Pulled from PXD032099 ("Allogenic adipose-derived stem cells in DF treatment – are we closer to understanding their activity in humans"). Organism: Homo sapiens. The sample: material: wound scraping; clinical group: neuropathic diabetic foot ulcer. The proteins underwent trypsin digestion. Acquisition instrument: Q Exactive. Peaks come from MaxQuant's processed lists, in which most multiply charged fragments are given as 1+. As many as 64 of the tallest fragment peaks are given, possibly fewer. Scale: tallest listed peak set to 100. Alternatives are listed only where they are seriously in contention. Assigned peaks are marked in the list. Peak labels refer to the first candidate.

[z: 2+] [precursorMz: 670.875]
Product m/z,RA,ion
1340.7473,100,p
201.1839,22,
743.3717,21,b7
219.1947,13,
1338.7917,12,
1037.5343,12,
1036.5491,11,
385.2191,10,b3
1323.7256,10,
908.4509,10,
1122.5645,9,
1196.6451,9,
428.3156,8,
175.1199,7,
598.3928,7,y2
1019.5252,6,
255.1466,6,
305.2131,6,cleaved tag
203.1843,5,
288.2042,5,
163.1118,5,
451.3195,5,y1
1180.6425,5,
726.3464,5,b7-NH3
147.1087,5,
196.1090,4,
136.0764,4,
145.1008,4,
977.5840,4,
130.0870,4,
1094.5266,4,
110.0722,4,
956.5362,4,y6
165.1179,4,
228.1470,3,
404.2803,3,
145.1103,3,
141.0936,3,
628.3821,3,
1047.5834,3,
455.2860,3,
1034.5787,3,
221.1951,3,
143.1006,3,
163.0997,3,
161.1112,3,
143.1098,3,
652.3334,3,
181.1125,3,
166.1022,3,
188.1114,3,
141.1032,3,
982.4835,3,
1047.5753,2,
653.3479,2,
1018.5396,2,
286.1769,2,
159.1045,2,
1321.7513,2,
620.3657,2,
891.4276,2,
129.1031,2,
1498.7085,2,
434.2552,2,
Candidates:
1. RLDGSVDFK(+304.21) (prob. 0.35)